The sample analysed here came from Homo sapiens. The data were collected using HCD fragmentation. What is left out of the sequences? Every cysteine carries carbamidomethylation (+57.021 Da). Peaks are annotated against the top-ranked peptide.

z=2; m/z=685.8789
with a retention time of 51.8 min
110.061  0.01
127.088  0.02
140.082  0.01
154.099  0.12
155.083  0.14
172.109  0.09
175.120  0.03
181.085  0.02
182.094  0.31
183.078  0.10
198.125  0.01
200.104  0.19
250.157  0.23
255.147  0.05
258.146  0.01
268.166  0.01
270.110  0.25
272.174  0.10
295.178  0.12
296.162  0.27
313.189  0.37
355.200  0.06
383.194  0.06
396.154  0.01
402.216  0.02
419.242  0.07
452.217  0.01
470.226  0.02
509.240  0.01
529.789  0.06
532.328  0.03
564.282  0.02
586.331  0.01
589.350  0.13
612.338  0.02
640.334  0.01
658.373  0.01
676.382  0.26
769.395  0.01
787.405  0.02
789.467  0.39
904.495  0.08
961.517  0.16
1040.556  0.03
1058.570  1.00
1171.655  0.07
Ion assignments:
175.12,y1
272.17,y2
419.24,y3
532.33,y4
589.35,y5
676.38,y6
789.47,y7
904.50,y8
961.52,y9
1058.57,y10
529.79,y10^2
1171.66,y11
586.33,y11^2
200.10,b2
313.19,b3
255.15,y2-17
402.22,y3-17
658.37,y6-18
1040.56,y10-18
182.09,b2-18
183.08,b2-17
295.18,b3-18
296.16,b3-17
564.28,b6-18
172.11,a2
127.09,int(PG-28)
155.08,int(PG)
258.15,int(LSG)
268.17,int(LPG)
270.11,int(PGD)
383.19,int(LPGD)
470.23,int(PGDLS)
Assignment: QALPGDLSGLFPR
Probability: 0.99
Also possible: none
Modified residues: none | Matched intensity: 89% | Backbone bonds with an ion: 11 of 12 | Protein: Vasorin (VASN, Q6EMK4) | Residues: 277-289 | Stretches of unproven order: Q1-A2